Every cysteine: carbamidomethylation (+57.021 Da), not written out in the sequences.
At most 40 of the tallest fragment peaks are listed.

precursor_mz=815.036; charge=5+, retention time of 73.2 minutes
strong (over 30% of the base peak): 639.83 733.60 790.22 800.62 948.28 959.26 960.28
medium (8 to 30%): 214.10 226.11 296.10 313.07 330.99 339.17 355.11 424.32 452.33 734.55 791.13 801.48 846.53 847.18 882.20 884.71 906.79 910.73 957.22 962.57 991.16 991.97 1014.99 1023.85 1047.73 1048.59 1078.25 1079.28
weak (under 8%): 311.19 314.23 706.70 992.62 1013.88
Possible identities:
1. LVTVHEPIRPAEGAEPDTLEPGAILPAEGEIELAAGRPR [90%]
Modified residues: none
Protein's organism: Methylorubrum extorquens
Residues the ladder does not order: L1-E15, P16-D17, P21-G22, P26-R39
Identified fragments: 733.60 y14^2+ | 790.22 y15^2+ | 846.53 y16^2+ | 882.20 y17^2+ | 959.26 y19^2+ | 639.83 y19^3+ | 1023.85 y20^2+ | 800.62 b15^2+ | 906.79 b17^2+ | 957.22 b18^2+ | 1013.88 b19^2+ | 1078.25 b20^2+ | 296.10 b3-H2O | 910.73 y18^2+ or y27^3+

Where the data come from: Derived from Methylorubrum extorquens PA1. Conditions of this sample: strain: PA1; material: bacterial cells. The sample was digested using trypsin. Mass spectrometer: Orbitrap Fusion. Fragmentation method: HCD. Fragment masses are of low resolution, good to about 0.5 m/z.